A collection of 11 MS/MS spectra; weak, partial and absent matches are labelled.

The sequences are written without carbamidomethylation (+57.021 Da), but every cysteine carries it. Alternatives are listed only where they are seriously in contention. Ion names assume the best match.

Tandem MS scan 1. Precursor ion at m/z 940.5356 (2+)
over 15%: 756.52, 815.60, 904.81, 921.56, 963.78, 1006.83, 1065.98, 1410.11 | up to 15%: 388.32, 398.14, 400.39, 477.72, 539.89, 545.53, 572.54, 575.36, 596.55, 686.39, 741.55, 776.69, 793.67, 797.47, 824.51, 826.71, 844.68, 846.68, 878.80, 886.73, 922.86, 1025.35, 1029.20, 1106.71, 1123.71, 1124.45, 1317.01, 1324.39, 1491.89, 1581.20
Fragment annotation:
572.54	y6
756.52	y8 +PS
1065.98	y11 +PLV
1410.11	y14 +QSE
400.39	b3 +(+26)-ILF
686.39	b6 +AQS
815.60	b7 +E
797.47	b7-H2O
1106.71	b10-H2O
Ranked matches:
#1 (+26)-ILFAQSEPLVPSAAALAR (40%)
#2 another sequence or form (60%)

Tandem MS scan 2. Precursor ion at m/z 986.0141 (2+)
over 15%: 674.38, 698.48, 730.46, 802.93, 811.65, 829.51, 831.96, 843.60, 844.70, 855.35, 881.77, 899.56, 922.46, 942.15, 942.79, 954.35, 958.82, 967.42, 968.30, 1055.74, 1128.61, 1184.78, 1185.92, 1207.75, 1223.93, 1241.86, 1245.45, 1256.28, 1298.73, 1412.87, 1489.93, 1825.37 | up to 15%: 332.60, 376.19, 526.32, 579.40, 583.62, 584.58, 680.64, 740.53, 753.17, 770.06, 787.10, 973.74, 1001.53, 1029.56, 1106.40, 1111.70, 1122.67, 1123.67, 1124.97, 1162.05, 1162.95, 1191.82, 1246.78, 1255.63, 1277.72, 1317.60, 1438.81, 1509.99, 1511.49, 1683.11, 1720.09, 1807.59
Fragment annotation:
730.46	y7
843.60	y8 +L
942.79	y9 +V
1055.74	y10 +I
1184.78	y11 +E
1255.63	y12 +A
1029.56	b9
1128.61	b10 +V
1241.86	b11 +L
1298.73	b12 +G
1412.87	b13 +N
698.48	b6-H2O
899.56	b8-NH3
1111.70	b10-NH3
844.70	y8 iso1
1185.92	y11 iso1
Ranked matches:
#1 LPDM(diox)LNAEIVLGNVQNAK (85%)
#2 another sequence or form (15%)

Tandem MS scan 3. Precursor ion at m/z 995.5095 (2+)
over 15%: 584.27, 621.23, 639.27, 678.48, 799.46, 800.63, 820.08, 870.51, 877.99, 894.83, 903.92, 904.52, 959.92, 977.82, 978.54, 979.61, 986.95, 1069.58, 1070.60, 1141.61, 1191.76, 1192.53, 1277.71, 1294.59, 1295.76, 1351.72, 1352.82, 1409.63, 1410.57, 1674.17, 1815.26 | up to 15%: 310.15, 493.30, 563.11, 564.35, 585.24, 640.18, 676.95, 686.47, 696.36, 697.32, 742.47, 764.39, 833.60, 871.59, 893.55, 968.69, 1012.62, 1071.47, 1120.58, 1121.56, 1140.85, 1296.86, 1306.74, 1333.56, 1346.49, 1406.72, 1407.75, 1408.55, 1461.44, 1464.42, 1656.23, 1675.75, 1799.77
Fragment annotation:
584.27	y6
742.47	y8 +GT
799.46	y9 +G
870.51	y10 +A
1012.62	y12 +AA
1069.58	y13 +G
1140.85	y14 +A
1294.59	y16 +PG
1351.72	y17 +G
1408.55	y18 +G
903.92	y23++
639.27	b8
696.36	b9 +G
978.54	b13
1120.58	b15 +AA
1191.76	b16 +A
1406.72	b19 +GGT
493.30	b6-H2O
564.35	b7-H2O
621.23	b8-H2O
678.48	b9-H2O
1277.71	y16-NH3 or a18
585.24	y6 iso1
640.18	b8 iso1
871.59	y10 iso1
979.61	b13 iso1
1070.60	y13 iso1
1121.56	b15 iso1
1407.75	b19 iso1
Ranked matches:
#1 (+26)-ASPAGTAGGPGAGAAAGGTGPLAAR (60%)
#2 another sequence or form (40%)

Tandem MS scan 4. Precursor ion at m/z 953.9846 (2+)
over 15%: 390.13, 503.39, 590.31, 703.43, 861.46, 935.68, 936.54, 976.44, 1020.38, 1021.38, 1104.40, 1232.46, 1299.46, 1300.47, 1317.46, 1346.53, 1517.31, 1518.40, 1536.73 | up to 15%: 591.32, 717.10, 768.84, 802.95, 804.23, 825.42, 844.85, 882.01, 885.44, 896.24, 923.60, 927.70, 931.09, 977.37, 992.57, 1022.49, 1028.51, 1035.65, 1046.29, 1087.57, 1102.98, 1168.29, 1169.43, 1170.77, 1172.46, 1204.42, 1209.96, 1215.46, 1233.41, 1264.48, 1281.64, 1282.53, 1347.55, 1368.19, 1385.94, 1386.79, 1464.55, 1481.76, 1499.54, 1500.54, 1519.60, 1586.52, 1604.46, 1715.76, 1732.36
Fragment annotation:
390.13	y3 +SQR
503.39	y4 +L
590.31	y5 +S
703.43	y6 +L
804.23	y7 +T
861.46	y8 +G
976.44	y9 +D
1104.40	y10 +Q
1232.46	y11 +Q
1346.53	y12 +N
1536.73	y13 +W(kyn)
768.84	y13++
825.42	y14++ +L
882.01	y15++ +L
1046.29	b9
1204.42	b11 +GT
1317.46	b12 +L
1604.46	b15 +SLS
1087.57	y10-NH3
1215.46	y11-NH3
1028.51	b9-H2O
1299.46	b12-H2O
1499.54	b14-H2O
1500.54	b14-NH3
1586.52	b15-H2O
1715.76	b16-NH3
591.32	y5 iso1
977.37	y9 iso1
1233.41	y11 iso1
1347.55	y12 iso1
Ranked matches:
#1 GSLLW(kyn)NQQDGTLSLSQR (90%)

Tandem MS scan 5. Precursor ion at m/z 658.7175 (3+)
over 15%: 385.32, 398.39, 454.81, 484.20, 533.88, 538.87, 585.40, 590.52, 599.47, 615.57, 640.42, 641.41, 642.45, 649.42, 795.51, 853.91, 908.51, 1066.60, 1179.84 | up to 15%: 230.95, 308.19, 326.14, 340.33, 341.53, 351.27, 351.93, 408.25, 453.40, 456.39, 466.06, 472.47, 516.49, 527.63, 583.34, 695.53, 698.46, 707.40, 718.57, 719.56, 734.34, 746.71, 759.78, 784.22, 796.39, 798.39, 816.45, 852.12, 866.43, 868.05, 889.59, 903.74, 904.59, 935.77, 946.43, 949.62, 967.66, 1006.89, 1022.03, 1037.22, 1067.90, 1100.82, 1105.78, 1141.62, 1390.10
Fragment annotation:
385.32	y3 +PIR
456.39	y4 +A
585.40	y5 +E
698.46	y6 +I
795.51	y7 +P
398.39	y7++
908.51	y8 +L
454.81	y8++
746.71	y13++
853.91	y15++ +DV
967.66	b8
484.20	b8++
1066.60	b9 +V
533.88	b9++
1179.84	b10 +L
590.52	b10++
695.53	b12++ +PI
759.78	b13++ +E
949.62	b8-H2O
796.39	y7 iso1
Ranked matches:
#1 (ac)-LLDVDNRVVLPIEAPIR (75%)
#2 another sequence or form (25%)

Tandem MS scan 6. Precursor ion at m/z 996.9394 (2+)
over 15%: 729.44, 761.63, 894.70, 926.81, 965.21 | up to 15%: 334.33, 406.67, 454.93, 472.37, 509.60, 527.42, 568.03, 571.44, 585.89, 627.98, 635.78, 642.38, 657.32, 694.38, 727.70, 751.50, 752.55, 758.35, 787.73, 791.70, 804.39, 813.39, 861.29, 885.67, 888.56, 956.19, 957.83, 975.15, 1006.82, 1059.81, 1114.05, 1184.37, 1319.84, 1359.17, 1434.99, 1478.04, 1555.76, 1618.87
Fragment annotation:
791.70	y6
761.63	y14++
926.81	y17++ +SQD
472.37	b4
657.32	b7 +AGG
804.39	b8 +F
888.56	y7-H2O
1319.84	y11-NH3
752.55	y14-H2O++
Ranked matches:
#1 (+26)-DSQDAGGFGPEDRLM(ox)AER (40%)
#2 another sequence or form (60%)

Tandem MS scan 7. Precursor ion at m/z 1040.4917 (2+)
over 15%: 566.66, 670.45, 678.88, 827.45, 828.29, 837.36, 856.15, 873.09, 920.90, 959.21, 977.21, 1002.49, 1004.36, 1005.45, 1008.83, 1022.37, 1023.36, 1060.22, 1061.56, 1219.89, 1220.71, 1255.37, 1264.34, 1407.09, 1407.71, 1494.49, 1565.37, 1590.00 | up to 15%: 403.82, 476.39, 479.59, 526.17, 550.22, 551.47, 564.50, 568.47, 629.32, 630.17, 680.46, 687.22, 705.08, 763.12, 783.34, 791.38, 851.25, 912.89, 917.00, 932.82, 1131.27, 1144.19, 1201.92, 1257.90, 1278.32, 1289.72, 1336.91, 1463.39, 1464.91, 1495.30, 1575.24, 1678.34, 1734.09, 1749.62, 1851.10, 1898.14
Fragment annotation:
791.38	y7
1002.49	y9 +PN
1264.34	y11 +DM(ox)
1407.71	y12 +E(me)
1494.49	y13 +S
1565.37	y14 +A
783.34	y14++
1749.62	y16 +AI
1131.27	y10-H2O
1060.22	b10-H2O
1495.30	y13 iso1
Ranked matches:
#1 TQTAIASE(me)DM(ox)PNTLTEAEK (80%)
#2 TQTAIASED(me)M(ox)PNTLTEAEK (10%)

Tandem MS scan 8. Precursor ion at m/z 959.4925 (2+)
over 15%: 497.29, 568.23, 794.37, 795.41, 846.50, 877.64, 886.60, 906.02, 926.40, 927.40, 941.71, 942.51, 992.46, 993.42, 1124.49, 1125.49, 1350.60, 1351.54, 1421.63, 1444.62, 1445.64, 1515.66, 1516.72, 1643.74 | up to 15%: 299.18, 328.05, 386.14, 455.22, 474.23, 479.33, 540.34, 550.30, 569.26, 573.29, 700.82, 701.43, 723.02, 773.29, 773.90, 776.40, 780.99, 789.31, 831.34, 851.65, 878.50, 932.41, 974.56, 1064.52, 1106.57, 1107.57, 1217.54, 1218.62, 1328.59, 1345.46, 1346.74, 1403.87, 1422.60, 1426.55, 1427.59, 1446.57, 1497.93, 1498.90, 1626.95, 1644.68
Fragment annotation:
474.23	y4
573.29	y5 +V
701.43	y6 +Q
926.40	y8 +PQ
1124.49	y10 +PT
1350.60	y12 +PE
1421.63	y13 +A
789.31	y14++ +R
846.50	y15++ +N
497.29	b4
568.23	b5 +A
794.37	b7 +PE
992.46	b9 +PT
1217.54	b11 +PQ
1444.62	b13 +QV
1515.66	b14 +A
1643.74	b15 +Q
886.60	b16++ +Q
386.14	y3-NH3
1106.57	y10-H2O
1107.57	y10-NH3
479.33	b4-H2O
550.30	b5-H2O
776.40	b7-H2O
974.56	b9-H2O
1328.59	b12-NH3
540.34	a5
569.26	b5 iso1
795.41	b7 iso1
927.40	y8 iso1
993.42	b9 iso1
1125.49	y10 iso1
1218.62	b11 iso1
1351.54	y12 iso1
1422.60	y13 iso1
1445.64	b13 iso1
1644.68	b15 iso1
Ranked matches:
#1 (ac)-LANRAPEPTPQQVAQQQ (85%)
#2 another sequence or form (15%)

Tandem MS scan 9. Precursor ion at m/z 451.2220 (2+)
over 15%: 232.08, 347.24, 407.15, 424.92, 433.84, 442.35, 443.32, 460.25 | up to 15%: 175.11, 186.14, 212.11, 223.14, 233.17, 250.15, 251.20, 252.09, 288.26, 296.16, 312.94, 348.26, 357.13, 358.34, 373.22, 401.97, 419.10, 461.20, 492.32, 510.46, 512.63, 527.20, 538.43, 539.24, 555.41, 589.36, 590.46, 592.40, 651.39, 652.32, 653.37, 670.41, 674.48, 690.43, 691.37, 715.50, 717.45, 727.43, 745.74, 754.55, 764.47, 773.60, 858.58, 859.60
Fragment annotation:
232.08	y2 +GR
347.24	y3 +D
460.25	y4 +I
589.36	y5 +E
690.43	y6 +T
555.41	b5
670.41	b6 +D
296.16	b3-NH3
538.43	b5-NH3
442.35	parent-H2O++
461.20	y4 iso1
539.24	b5-NH3 iso1
590.46	y5 iso1
Ranked matches:
#1 (+26)-QGTEIDGR (85%)
#2 another sequence or form (15%)

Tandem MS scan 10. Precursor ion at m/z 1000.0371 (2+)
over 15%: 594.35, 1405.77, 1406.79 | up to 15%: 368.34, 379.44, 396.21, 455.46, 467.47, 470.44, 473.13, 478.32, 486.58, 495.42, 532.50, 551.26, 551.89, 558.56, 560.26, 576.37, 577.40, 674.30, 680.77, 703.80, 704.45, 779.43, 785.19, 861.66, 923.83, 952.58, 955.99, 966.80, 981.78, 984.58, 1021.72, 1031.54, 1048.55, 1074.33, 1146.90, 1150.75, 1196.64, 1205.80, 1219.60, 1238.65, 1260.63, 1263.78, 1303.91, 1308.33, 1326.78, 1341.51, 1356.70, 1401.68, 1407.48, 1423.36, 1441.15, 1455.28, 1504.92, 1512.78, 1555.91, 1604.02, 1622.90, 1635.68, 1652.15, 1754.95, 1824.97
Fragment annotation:
1048.55	y9
1405.77	y12 +PLF
703.80	y12++
1504.92	y13 +V
1604.02	y14 +V
396.21	b3 +(+26)-QLQ
495.42	b4 +V
594.35	b5 +V
1824.97	b16
470.44	y4-H2O
1031.54	y9-NH3
379.44	b3-NH3
478.32	b4-NH3
576.37	b5-H2O
674.30	b6-NH3
1622.90	b14-H2O
368.34	a3
467.47	a4
1406.79	y12 iso1
Ranked matches:
#1 (+26)-QLQVVPLFGDM(ox)QIELAR (35%)
#2 another sequence or form (65%)

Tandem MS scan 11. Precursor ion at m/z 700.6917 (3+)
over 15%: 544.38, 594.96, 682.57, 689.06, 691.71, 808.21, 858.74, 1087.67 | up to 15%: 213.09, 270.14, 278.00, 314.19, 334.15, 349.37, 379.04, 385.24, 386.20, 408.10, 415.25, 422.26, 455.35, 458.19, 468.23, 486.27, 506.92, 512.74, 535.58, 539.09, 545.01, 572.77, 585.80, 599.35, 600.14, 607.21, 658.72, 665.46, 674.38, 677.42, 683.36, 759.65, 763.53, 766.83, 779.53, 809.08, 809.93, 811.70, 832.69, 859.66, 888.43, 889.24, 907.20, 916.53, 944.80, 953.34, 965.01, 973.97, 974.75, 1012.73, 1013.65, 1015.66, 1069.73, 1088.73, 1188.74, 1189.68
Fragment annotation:
674.38	y6
1012.73	y9 +PIK
600.14	y11++ +SV
759.65	y14++ +VGY
808.21	y15++ +P
539.09	y15+++
858.74	y16++ +T
973.97	y18++ +DD
270.14	b3 +(+26)-AGD
385.24	b4 +D
486.27	b5 +T
682.57	b7 +PV
545.01	b11++
386.20	b4 iso1
1013.65	y9 iso1
Ranked matches:
#1 (+26)-AGDDTPVGYSVPIKPLDSSR (85%)
#2 another sequence or form (15%)

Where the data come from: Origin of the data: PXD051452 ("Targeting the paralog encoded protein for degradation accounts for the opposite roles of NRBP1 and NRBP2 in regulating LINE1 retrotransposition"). The biological source of the sample is Homo sapiens. The study asks how the paralogous pseudokinases NRBP1 and NRBP2 regulate LINE1 retrotransposition. Endogenous NRBP1/2 was immunoprecipitated from MCF-7 cells with an antibody recognising both proteins and compared with a normal rabbit IgG control, in three replicates, to define the interactome. Proteins were proteolysed with trypsin. Fragment masses are of low resolution, good to about 0.5 m/z.